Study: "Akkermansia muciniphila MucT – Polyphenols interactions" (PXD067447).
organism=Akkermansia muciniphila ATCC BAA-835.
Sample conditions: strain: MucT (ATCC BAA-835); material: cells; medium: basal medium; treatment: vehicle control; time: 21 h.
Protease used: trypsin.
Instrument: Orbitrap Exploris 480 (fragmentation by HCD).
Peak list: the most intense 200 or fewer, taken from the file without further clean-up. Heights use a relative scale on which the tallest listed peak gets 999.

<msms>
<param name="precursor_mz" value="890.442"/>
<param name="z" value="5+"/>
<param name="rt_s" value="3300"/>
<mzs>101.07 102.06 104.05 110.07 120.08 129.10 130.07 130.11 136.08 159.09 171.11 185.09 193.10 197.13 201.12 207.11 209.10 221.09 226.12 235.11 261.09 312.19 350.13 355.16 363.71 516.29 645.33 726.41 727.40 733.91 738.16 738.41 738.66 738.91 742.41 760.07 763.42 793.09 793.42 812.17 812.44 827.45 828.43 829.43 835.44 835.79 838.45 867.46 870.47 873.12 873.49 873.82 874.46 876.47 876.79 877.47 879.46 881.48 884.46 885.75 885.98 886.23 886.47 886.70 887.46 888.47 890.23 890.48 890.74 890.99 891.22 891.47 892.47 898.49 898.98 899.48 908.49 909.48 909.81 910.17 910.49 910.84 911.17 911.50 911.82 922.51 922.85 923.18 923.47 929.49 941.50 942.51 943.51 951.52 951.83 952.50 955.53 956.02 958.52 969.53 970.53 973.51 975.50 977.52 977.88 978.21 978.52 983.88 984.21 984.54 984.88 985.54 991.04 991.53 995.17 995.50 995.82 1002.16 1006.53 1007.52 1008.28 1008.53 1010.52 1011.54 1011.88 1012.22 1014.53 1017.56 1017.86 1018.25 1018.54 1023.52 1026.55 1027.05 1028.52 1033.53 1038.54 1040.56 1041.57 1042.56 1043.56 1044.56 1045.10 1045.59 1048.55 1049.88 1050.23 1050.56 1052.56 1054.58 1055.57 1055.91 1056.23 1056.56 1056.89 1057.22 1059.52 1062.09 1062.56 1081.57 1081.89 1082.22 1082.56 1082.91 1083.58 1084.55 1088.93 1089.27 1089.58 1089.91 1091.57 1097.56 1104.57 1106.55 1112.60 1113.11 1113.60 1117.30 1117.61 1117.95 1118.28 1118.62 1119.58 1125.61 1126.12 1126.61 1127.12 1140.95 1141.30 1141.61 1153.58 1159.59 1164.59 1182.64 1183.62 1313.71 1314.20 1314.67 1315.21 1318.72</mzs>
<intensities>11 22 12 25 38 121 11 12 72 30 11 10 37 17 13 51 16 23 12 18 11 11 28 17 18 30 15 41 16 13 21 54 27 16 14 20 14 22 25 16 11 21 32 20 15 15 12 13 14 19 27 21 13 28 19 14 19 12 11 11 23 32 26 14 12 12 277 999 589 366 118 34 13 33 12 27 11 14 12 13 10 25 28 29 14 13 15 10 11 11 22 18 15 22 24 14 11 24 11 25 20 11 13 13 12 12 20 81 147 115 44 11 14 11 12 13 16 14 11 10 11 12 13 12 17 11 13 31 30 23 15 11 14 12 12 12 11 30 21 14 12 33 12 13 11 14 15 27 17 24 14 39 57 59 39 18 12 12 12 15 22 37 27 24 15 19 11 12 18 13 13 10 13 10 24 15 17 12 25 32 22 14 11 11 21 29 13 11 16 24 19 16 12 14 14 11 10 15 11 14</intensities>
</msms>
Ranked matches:
- GYEMEEGSDWVDTPSESEEEEVVKALLKKIAAATPGIFHR - probable, 90%
PTMs: none; Intensity explained: 17%; Bond coverage: 13 of 39; Organism: Akkermansia muciniphila
Fragment assignments:
y6: 726.41
y6^2: 363.71
y7: 827.45
y8: 898.49
y9: 969.53
y10: 1040.56
y25^3: 922.51
y26^3: 951.52
y27^3: 983.88
y28^3: 1017.56
y29^3: 1055.91
y30^3: 1088.93
b2: 221.09
b3: 350.13
y8-17: 881.48
y9-17: 952.50
a2: 193.10
immonium E: 102.06
immonium M: 104.05
immonium H: 110.07
immonium F: 120.08
immonium Y: 136.08
immonium W: 159.09
y25^3 M+1: 922.85
y25^3 M+2: 923.18
y9 M+1: 970.53
y27^3 M+1: 984.21
y27^3 M+2: 984.54
y27^3 M+3: 984.88
y10 M+1: 1041.57
y30^3 M+1: 1089.27